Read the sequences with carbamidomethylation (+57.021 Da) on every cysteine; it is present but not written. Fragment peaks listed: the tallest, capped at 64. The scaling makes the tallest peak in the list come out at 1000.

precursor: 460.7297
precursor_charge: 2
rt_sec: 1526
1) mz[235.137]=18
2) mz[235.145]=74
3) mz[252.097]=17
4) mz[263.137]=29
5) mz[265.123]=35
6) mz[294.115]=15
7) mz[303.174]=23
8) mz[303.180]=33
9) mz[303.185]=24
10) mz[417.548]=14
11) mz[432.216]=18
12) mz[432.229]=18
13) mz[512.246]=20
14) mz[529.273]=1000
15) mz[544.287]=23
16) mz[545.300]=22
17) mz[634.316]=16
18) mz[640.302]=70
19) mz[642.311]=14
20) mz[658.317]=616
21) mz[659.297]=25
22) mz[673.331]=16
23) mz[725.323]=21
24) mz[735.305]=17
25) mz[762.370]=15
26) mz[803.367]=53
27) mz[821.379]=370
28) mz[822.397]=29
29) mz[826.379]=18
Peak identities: 303.18 -> y2+ +QR, 432.22 -> y3+ +E, 529.27 -> y4+ +P, 658.32 -> y5+ +E, 821.38 -> y6+ +Y, 263.14 -> b2+ +VY, 512.25 -> y4-NH3+, 640.30 -> y5-H2O+, 803.37 -> y6-H2O+, 235.15 -> a2+
First choice: VYEPEQR
Confidence: confident, 99%
PTMs: none | Calculated monoisotopic mass: 919.4399 Da | Explained intensity: 86% | Measured neutral mass: 919.445 Da | Order not shown by the fragments: Q6-R7

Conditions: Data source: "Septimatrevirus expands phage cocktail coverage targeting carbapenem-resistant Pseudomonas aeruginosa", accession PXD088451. enzyme=trypsin. Spectrometer: timsTOF HT.